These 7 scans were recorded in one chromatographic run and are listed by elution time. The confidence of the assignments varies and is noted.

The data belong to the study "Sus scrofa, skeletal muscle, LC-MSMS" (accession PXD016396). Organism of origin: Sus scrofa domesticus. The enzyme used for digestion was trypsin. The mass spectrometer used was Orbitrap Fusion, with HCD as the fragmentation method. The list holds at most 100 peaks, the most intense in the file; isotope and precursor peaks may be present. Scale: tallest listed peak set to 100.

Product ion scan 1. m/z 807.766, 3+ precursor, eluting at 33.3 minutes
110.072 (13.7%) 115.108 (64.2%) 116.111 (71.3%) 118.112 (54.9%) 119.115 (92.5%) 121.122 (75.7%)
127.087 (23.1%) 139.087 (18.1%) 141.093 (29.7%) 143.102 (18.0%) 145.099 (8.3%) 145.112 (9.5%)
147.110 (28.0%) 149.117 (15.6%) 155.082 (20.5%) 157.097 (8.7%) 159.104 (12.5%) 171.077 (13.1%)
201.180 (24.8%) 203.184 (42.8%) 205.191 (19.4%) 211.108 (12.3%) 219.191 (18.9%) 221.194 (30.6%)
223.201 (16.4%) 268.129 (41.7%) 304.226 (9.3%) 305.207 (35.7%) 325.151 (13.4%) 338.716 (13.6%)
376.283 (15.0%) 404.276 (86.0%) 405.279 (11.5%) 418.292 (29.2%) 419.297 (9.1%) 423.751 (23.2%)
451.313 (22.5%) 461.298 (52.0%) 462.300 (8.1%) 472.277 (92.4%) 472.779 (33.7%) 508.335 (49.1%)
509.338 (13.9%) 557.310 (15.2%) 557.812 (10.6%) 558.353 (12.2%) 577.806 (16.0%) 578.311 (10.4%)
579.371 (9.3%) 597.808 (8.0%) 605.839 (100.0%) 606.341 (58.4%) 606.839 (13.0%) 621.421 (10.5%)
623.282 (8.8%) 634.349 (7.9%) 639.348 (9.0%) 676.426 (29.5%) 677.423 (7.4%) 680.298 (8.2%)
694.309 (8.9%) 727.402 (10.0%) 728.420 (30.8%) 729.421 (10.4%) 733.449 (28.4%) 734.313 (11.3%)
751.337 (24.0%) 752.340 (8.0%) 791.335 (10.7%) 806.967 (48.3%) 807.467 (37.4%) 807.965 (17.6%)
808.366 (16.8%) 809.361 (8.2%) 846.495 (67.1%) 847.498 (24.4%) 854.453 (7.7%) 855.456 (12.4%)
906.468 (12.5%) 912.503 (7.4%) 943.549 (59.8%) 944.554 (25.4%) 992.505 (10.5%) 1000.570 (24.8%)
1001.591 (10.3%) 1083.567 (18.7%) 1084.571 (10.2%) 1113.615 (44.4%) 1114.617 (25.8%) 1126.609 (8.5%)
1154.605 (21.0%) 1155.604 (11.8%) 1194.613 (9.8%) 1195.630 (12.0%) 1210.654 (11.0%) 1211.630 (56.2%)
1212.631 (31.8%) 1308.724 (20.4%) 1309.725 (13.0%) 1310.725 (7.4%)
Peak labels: [(115.108, "reporter ion"), (116.111, "reporter ion"), (118.112, "reporter ion"), (119.115, "reporter ion"), (121.122, "reporter ion"), (127.087, "internal GP-CO"), (155.082, "internal GP"), (171.077, "internal P(ox)G"), (211.108, "internal PP(ox)"), (268.129, "internal GPP(ox)"), (325.151, "internal GPP(ox)G"), (338.716, "y4++"), (376.283, "a1"), (404.276, "b1"), (405.279, "b1 iso1"), (423.751, "y6++"), (451.313, "y1"), (461.298, "b2"), (462.300, "b2 iso1"), (472.277, "y7++"), (472.779, "y7++ iso1"), (508.335, "y2"), (509.338, "y2 iso1"), (557.310, "y9++"), (557.812, "y9++ iso1"), (558.353, "b3"), (579.371, "y3"), (605.839, "y10++"), (606.341, "y10++ iso1"), (606.839, "y10++ iso2"), (634.349, "y11++"), (676.426, "y4"), (677.423, "y4 iso1"), (728.420, "b5"), (729.421, "b5 iso1"), (733.449, "y5"), (846.495, "y6"), (847.498, "y6 iso1"), (912.503, "b7"), (943.549, "y7"), (944.554, "y7 iso1"), (1000.570, "y8"), (1083.567, "b9"), (1084.571, "b9 iso1"), (1113.615, "y9"), (1114.617, "y9 iso1"), (1126.609, "a10"), (1154.605, "b10"), (1155.604, "b10 iso1"), (1211.630, "b11"), (1212.631, "b11 iso1")]
Match: (itraq8)-VGPP(ox)GPSGNAGPP(ox)GPP(ox)GPAGK(itraq8)
Est. probability: 75%
Other contenders: other 25%

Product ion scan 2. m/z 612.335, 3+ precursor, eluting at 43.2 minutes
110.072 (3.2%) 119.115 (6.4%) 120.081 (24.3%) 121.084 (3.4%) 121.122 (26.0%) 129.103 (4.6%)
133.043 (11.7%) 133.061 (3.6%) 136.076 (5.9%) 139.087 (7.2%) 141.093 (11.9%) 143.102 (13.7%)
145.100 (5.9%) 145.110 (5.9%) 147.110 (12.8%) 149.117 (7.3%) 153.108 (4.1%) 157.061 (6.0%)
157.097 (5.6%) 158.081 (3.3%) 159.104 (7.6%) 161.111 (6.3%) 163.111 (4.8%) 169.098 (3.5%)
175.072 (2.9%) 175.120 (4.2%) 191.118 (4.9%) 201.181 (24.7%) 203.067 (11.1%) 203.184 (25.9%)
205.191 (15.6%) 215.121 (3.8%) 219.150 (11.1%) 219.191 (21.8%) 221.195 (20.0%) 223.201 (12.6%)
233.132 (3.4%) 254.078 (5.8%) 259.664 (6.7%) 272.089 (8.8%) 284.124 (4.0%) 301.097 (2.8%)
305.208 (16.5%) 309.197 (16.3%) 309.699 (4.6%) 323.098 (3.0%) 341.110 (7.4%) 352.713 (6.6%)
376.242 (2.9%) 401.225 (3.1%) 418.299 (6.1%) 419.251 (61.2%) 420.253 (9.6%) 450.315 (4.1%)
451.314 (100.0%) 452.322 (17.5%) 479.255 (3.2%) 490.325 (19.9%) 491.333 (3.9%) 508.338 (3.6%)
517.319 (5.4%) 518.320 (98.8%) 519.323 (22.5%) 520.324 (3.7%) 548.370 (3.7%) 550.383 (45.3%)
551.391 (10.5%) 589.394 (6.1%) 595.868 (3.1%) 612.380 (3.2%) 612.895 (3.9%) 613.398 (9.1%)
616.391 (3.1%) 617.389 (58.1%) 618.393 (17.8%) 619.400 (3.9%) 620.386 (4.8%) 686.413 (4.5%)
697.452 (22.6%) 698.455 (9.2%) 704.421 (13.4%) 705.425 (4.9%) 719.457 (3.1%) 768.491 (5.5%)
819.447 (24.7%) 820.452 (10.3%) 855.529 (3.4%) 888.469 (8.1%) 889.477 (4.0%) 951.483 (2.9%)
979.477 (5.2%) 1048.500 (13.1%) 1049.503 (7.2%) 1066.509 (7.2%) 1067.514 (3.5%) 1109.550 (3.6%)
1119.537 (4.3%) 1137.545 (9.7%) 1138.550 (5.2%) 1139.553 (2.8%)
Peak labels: [(119.115, "reporter ion"), (121.122, "reporter ion"), (133.043, "Imm-C(cam)"), (175.072, "internal SD-CO"), (203.067, "internal SD"), (419.251, "b1"), (420.253, "b1 iso1"), (451.314, "y1"), (452.322, "y1 iso1"), (490.325, "a2"), (491.333, "a2 iso1"), (518.320, "b2"), (519.323, "b2 iso1"), (520.324, "b2 iso2"), (550.383, "y2"), (551.391, "y2 iso1"), (589.394, "a3"), (617.389, "b3"), (618.393, "b3 iso1"), (619.400, "b3 iso2"), (686.413, "b4-H2O"), (697.452, "y3"), (698.455, "y3 iso1"), (704.421, "b4"), (705.425, "b4 iso1"), (768.491, "y4"), (819.447, "b5"), (820.452, "b5 iso1"), (951.483, "a6"), (979.477, "b6"), (1048.500, "b7-H2O"), (1049.503, "b7-H2O iso1"), (1066.509, "b7"), (1067.514, "b7 iso1"), (1109.550, "a8"), (1119.537, "b8-H2O"), (1137.545, "b8"), (1138.550, "b8 iso1"), (1139.553, "b8 iso2")]
Match: (itraq8)-NVVSDC(cam)SAFVK(itraq8) picked at isotope +1
Est. probability: 99%

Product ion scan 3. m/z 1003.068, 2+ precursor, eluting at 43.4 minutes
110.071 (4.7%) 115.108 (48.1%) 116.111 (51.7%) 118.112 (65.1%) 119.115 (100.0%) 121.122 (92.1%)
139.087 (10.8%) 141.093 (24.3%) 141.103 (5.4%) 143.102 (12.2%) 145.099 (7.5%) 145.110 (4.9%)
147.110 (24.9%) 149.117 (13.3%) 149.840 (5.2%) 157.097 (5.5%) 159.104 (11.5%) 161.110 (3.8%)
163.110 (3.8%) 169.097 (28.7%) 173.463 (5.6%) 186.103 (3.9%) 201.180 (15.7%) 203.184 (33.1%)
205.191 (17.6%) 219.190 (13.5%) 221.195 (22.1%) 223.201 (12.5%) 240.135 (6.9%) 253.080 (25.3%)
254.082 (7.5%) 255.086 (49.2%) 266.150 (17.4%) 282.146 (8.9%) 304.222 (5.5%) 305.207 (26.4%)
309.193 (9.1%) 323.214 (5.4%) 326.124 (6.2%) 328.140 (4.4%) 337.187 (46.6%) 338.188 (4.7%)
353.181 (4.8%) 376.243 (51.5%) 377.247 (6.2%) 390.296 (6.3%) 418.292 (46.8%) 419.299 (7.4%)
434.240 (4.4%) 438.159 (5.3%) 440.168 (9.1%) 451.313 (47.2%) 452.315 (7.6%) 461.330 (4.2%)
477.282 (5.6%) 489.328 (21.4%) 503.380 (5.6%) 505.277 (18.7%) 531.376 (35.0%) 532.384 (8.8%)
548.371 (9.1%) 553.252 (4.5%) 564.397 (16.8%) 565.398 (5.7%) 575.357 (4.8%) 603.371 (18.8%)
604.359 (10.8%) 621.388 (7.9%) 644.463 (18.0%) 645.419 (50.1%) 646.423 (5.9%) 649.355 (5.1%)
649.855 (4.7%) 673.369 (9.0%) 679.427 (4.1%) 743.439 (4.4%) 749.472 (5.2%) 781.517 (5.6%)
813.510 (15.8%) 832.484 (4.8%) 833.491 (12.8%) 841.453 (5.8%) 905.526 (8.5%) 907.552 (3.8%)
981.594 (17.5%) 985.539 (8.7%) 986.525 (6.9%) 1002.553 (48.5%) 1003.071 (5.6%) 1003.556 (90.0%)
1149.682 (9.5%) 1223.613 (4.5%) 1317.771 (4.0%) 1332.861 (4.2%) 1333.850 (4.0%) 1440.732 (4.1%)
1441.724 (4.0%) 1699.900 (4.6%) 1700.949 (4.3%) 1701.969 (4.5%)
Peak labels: [(110.071, "Imm-H"), (115.108, "reporter ion"), (116.111, "reporter ion"), (118.112, "reporter ion"), (119.115, "reporter ion"), (121.122, "reporter ion"), (305.207, "intact tag"), (390.296, "a1"), (418.292, "b1"), (419.299, "b1 iso1"), (451.313, "y1"), (452.315, "y1 iso1"), (503.380, "a2"), (531.376, "b2"), (532.384, "b2 iso1"), (564.397, "y2"), (565.398, "y2 iso1"), (644.463, "b3"), (679.427, "y3"), (781.517, "b4"), (905.526, "y5"), (1223.613, "y8"), (1440.732, "b10"), (1441.724, "b10 iso1")]
Match: (itraq8)-LIIHGC(cam)TPEDIK(itraq8) picked at isotope +1
Est. probability: 99%

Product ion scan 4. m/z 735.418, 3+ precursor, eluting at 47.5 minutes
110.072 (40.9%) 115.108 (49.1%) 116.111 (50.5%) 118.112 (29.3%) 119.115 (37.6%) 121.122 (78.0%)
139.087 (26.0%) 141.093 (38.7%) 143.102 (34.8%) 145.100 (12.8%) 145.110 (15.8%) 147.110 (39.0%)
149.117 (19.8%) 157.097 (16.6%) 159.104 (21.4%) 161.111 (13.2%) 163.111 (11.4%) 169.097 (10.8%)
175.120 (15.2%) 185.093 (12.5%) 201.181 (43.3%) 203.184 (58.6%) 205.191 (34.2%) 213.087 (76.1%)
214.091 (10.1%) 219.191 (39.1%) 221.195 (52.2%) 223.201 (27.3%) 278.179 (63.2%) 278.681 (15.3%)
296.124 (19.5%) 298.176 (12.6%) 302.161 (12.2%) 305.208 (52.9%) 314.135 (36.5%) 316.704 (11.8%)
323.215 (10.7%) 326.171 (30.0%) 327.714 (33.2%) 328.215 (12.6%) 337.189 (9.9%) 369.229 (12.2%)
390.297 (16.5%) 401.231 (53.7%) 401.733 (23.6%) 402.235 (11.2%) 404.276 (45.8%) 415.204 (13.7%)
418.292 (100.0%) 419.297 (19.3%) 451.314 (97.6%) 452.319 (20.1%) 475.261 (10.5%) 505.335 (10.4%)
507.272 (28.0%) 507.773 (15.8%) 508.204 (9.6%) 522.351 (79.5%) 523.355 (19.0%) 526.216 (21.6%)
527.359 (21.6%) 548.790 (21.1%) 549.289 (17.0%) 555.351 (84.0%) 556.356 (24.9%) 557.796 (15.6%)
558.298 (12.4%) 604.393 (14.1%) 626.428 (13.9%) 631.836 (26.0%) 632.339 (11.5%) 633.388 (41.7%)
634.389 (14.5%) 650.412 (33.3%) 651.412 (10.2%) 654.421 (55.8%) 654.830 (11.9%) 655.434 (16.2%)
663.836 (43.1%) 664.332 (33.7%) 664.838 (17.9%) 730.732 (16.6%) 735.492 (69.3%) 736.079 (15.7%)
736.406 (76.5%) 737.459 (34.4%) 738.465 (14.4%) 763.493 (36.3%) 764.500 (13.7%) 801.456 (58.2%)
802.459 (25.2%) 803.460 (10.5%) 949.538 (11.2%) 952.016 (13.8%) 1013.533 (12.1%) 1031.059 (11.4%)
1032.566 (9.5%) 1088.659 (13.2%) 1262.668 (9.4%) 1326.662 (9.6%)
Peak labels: [(110.072, "Imm-H"), (115.108, "reporter ion"), (116.111, "reporter ion"), (118.112, "reporter ion"), (119.115, "reporter ion"), (121.122, "reporter ion"), (213.087, "internal PD"), (214.091, "internal PD iso1"), (278.179, "b2++"), (278.681, "b2++ iso1"), (296.124, "internal PDT-H2O"), (314.135, "internal PDT"), (326.171, "internal PDI"), (327.714, "b3++"), (328.215, "b3++ iso1"), (390.297, "a1"), (401.231, "b4++"), (401.733, "b4++ iso1"), (402.235, "b4++ iso2"), (418.292, "b1"), (419.297, "b1 iso1"), (451.314, "y1"), (452.319, "y1 iso1"), (507.272, "b6++"), (507.773, "b6++ iso1"), (522.351, "y2"), (523.355, "y2 iso1"), (527.359, "a2"), (548.790, "b7-H2O++"), (549.289, "b7-H2O++ iso1"), (555.351, "b2"), (556.356, "b2 iso1"), (557.796, "b7++"), (558.298, "b7++ iso1"), (626.428, "a3"), (633.388, "y3-NH3"), (634.389, "y3-NH3 iso1"), (650.412, "y3"), (651.412, "y3 iso1"), (654.421, "b3"), (654.830, "b9-H2O++"), (663.836, "b9++"), (664.332, "b9++ iso1"), (664.838, "b9++ iso2"), (737.459, "b4-CH4SO"), (738.465, "b4-CH4SO iso1"), (763.493, "y4"), (764.500, "y4 iso1"), (801.456, "b4"), (802.459, "b4 iso1"), (803.460, "b4 iso2"), (949.538, "b6-CH4SO"), (1013.533, "b6"), (1088.659, "y7"), (1262.668, "b9-CH4SO"), (1326.662, "b9")]
Match: (itraq8)-IHVM(ox)PDTPDILQAK(itraq8) picked at isotope +2
Est. probability: 99%

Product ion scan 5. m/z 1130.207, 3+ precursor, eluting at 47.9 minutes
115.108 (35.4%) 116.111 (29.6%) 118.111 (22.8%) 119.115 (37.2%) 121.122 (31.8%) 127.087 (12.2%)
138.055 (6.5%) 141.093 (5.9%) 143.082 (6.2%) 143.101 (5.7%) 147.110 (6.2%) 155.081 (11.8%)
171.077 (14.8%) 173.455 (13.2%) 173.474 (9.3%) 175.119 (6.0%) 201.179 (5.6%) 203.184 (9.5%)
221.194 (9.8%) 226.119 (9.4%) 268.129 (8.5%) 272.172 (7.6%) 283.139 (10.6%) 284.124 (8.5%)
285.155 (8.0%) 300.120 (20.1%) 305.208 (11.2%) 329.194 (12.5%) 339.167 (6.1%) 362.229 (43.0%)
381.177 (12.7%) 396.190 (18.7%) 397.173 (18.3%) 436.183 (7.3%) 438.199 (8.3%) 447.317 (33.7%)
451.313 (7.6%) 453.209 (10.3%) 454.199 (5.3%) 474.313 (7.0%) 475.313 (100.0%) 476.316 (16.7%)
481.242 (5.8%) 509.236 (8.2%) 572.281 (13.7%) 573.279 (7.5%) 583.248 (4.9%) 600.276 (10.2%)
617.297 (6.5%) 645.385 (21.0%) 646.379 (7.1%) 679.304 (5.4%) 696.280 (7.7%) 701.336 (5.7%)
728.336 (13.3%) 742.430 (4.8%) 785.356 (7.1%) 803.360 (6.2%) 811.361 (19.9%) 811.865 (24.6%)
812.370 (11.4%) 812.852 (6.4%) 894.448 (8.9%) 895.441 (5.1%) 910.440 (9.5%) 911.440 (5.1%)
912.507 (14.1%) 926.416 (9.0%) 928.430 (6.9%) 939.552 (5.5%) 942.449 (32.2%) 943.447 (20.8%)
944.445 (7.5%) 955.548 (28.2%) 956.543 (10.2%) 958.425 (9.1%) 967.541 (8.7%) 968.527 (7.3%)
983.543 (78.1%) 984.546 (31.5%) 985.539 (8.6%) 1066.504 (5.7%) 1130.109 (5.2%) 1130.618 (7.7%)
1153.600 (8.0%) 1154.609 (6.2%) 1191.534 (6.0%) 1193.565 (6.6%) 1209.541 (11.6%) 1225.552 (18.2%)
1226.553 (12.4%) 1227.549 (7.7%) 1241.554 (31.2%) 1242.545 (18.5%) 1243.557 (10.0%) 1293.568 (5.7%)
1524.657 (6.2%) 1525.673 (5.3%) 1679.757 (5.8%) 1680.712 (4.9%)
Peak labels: [(115.108, "reporter ion"), (116.111, "reporter ion"), (118.111, "reporter ion"), (119.115, "reporter ion"), (121.122, "reporter ion"), (175.119, "y1"), (268.129, "internal P(ox)GP"), (272.172, "y2"), (283.139, "internal GPQ"), (284.124, "internal PGE"), (300.120, "internal GEP(ox)"), (329.194, "y3"), (339.167, "internal PP(ox)GA"), (362.229, "b1"), (381.177, "internal P(ox)GPP(ox)"), (397.173, "internal PGEP(ox)"), (438.199, "internal P(ox)GPP(ox)G"), (447.317, "a2"), (453.209, "internal P(ox)GPQG"), (475.313, "b2"), (476.316, "b2 iso1"), (509.236, "internal P(ox)GPP(ox)GA"), (600.276, "internal P(ox)GPQGF"), (645.385, "b4"), (701.336, "y7"), (742.430, "b5"), (811.361, "y17++"), (811.865, "y17++ iso1"), (812.370, "y17++ iso2"), (912.507, "b7"), (942.449, "y10"), (943.447, "y10 iso1"), (944.445, "y10 iso2"), (955.548, "a8"), (956.543, "a8 iso1"), (983.543, "b8"), (984.546, "b8 iso1"), (1153.600, "b10"), (1154.609, "b10 iso1"), (1241.554, "y13"), (1524.657, "y16"), (1525.673, "y16 iso1")]
Match: (itraq8)-GLP(ox)GPP(ox)GAP(ox)GPQGFQGPPGEP(ox)GEP(ox)GASGPMGPR
Est. probability: 40%
Other contenders: (itraq8)-GLP(ox)GPP(ox)GAP(ox)GPQGFQGPP(ox)GEPGEP(ox)GASGPMGPR 30%; other 30%

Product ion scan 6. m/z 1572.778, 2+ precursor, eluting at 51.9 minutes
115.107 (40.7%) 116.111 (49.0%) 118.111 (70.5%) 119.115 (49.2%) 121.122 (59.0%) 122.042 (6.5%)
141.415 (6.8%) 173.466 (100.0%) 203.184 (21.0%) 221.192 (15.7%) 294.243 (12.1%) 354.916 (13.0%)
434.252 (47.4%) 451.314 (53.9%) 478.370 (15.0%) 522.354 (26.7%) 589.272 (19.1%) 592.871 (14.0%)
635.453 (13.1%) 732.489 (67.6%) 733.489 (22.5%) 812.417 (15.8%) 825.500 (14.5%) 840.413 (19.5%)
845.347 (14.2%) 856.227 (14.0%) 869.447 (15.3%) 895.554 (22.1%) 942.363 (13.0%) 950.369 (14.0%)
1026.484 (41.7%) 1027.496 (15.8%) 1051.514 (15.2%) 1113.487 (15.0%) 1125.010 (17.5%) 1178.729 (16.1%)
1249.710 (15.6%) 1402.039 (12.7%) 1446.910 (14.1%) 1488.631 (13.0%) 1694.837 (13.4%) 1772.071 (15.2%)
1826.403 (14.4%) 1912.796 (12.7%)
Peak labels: [(115.107, "reporter ion"), (116.111, "reporter ion"), (118.111, "reporter ion"), (119.115, "reporter ion"), (121.122, "reporter ion"), (434.252, "b1"), (451.314, "y1"), (522.354, "y2"), (732.489, "y4"), (733.489, "y4 iso1"), (812.417, "a4"), (840.413, "b4"), (895.554, "y5"), (1026.484, "b6"), (1027.496, "b6 iso1"), (1125.010, "b16++")]
Match: (itraq8)-EWGYADHNGPDHWHELYPIAK(itraq8) picked at isotope +1
Est. probability: 85%
Other contenders: other 15%

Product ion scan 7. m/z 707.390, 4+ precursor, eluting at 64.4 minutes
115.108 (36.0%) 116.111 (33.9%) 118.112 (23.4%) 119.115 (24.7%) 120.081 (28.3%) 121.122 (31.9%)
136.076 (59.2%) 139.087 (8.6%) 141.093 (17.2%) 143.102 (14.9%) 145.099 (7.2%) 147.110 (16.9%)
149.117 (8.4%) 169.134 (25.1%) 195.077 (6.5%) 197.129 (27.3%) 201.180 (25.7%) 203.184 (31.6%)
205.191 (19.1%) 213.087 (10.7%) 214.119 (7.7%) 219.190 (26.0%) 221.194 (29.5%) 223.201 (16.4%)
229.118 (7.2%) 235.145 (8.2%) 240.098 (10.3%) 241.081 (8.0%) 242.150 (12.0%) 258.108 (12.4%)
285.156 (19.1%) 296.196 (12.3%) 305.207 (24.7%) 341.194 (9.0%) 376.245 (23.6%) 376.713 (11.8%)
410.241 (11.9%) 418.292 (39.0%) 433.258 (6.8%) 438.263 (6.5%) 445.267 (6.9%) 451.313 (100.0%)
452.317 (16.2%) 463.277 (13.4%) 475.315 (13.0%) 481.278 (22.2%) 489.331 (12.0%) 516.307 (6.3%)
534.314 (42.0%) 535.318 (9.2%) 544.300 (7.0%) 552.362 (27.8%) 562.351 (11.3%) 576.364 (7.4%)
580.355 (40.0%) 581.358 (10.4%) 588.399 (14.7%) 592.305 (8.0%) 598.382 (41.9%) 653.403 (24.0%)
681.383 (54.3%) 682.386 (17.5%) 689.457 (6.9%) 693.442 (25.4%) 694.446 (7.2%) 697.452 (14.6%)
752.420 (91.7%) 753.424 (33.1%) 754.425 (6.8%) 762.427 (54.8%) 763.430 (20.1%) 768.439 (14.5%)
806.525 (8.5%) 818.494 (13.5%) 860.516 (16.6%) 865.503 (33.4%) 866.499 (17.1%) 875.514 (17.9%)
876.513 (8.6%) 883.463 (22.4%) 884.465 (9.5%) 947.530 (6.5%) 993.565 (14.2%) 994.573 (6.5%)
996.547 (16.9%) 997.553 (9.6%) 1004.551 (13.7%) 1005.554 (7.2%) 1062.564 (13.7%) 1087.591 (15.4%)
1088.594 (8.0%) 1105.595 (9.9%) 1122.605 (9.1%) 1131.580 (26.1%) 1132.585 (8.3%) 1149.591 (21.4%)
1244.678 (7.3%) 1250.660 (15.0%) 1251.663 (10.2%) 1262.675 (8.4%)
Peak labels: [(115.108, "reporter ion"), (116.111, "reporter ion"), (118.112, "reporter ion"), (119.115, "reporter ion"), (121.122, "reporter ion"), (285.156, "internal VNA"), (296.196, "internal PVV"), (376.245, "b1"), (445.267, "b2-H2O"), (451.313, "y1"), (452.317, "y1 iso1"), (463.277, "b2"), (481.278, "internal PVVNA"), (516.307, "b3-H2O"), (534.314, "b3"), (535.318, "b3 iso1"), (552.362, "y2"), (653.403, "y3"), (681.383, "b4"), (682.386, "b4 iso1"), (752.420, "b5"), (753.424, "b5 iso1"), (754.425, "b5 iso2"), (768.439, "y4"), (865.503, "b6"), (883.463, "y5"), (884.465, "y5 iso1"), (993.565, "b7"), (994.573, "b7 iso1"), (996.547, "y6"), (997.553, "y6 iso1"), (1122.605, "b8"), (1250.660, "b9"), (1251.663, "b9 iso1"), (1262.675, "y9-H2O")]
Match: (itraq8)-ASAFALQEQPVVNAVIDDTTK(itraq8) picked at isotope +1
Est. probability: 90%
Other contenders: (itraq8)-ASAFALQEQPVVN(deam)AVIDDTTK(itraq8) 10%